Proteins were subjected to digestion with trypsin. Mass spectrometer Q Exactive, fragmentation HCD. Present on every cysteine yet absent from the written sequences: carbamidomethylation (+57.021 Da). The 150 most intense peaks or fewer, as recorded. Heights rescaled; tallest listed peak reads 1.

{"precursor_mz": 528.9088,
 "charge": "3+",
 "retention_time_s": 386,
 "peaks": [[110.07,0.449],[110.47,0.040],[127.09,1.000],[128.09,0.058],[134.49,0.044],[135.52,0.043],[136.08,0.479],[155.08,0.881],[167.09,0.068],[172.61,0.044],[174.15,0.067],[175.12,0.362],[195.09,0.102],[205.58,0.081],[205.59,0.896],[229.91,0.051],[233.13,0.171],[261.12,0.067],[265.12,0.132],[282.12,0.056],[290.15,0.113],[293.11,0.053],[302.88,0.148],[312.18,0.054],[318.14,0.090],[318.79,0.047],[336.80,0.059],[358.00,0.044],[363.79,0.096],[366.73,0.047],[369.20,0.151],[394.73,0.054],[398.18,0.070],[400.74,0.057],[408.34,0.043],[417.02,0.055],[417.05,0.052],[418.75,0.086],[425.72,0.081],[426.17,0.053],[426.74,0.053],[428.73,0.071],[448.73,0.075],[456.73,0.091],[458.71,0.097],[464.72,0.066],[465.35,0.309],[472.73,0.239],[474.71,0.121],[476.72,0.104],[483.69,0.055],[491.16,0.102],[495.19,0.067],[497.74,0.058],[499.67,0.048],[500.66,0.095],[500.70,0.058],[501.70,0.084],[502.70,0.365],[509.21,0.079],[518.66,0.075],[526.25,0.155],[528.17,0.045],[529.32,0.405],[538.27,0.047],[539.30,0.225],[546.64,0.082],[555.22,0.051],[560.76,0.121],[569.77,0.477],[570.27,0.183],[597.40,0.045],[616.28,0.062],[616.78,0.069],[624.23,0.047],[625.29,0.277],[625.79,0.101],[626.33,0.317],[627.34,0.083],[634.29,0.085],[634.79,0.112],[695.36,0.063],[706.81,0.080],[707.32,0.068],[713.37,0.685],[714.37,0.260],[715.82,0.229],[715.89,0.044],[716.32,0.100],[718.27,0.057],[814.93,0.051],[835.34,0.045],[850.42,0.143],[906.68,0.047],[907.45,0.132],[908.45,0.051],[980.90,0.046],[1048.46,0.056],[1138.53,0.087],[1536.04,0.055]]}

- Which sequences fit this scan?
  GPYESGSGHSSGLGHR - 99%

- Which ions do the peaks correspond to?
  - imm(H), 110.07
- a2, 127.09
- a2 iso1, 128.09
- imm(Y), 136.08
- b2, 155.08
- int GH-CO, 167.09
- y1, 175.12
- int GH, 195.09
- int PY-CO, 233.13
- int PY, 261.12
- int YE-CO, 265.12
- int SGH, 282.12
- a3, 290.15
- int YE, 293.11
- y2, 312.18
- b3, 318.14
- y3, 369.20
- y8 2+, 425.72
- y10 2+, 497.74
- y11 2+, 526.25
- y5, 539.30
- y12-H2O 2+, 560.76
- y12 2+, 569.77
- y12 2+ iso1, 570.27
- y13-H2O 2+, 625.29
- y13-H2O 2+ iso1, 625.79
- y6, 626.33
- y6 iso1, 627.34
- y13 2+, 634.29
- y13 2+ iso1, 634.79
- y7-H2O, 695.36
- y14-H2O 2+, 706.81
- y14-H2O 2+ iso1, 707.32
- y7, 713.37
- y7 iso1, 714.37
- y14 2+, 715.82
- y14 2+ iso1, 716.32
- y8, 850.42
- y9, 907.45
- y9 iso1, 908.45
- y12, 1138.53

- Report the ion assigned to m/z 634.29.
  The peak at m/z 634.29 is assigned to y13 2+, which represents the last 13 residues (ESGSGHSSGLGHR), charge 2+.

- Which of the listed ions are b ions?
  b2 and b3.

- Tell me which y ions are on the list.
  y1, y2, y3, y5, y6, y7, y8, y9, y10, y11, y12, y13 and y14.